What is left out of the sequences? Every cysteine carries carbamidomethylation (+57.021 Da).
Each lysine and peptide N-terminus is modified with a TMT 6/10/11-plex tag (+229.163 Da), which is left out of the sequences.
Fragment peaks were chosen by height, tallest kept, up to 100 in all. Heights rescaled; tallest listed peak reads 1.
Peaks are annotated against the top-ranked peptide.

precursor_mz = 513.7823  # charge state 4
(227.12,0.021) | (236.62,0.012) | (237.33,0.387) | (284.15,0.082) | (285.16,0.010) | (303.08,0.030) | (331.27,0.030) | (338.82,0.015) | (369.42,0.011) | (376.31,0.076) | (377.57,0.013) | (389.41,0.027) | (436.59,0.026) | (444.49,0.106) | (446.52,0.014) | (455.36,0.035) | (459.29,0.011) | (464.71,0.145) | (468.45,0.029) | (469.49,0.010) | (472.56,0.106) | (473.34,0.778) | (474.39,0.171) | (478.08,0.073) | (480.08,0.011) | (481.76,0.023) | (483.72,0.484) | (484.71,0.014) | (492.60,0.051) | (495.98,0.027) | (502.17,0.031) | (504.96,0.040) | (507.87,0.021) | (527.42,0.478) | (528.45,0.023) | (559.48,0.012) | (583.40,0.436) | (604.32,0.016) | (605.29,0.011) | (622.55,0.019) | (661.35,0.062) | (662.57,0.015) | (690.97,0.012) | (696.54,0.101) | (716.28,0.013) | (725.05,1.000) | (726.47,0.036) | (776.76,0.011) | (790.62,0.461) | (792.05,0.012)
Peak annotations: 237.33 (y2++); 331.27 (b1); 376.31 (y1); 444.49 (y6++); 455.36 (y2-H2O); 464.71 (b10+++); 468.45 (b2); 469.49 (b2 13C); 473.34 (y2); 474.39 (y2 13C); 483.72 (b11+++); 527.42 (b12+++); 583.40 (b8++); 661.35 (y4); 696.54 (b10++); 790.62 (b12++ or y5)
Leading candidate: THHALTFQPEGMPK
How sure: very strong
Modified residues: only the fixed ones
Calculated mass: 2051.1028 Da
Precursor error: -1.3 ppm
Intensity explained: 67%
Cleavages seen: 7 of 13
Stretches of unproven order: H3-Q8, P9-E10

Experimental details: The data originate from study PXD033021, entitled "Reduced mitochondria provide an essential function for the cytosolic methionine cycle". Derived from Paratrimastix pyriformis. Sample details: material: cells; tmt channels: differential centrifugation subcellular fractions (LOPIT). Protease: trypsin. Note that the data were acquired on Orbitrap Fusion with CID fragmentation. Fragments were measured at unit resolution, so match them within 0.5 m/z.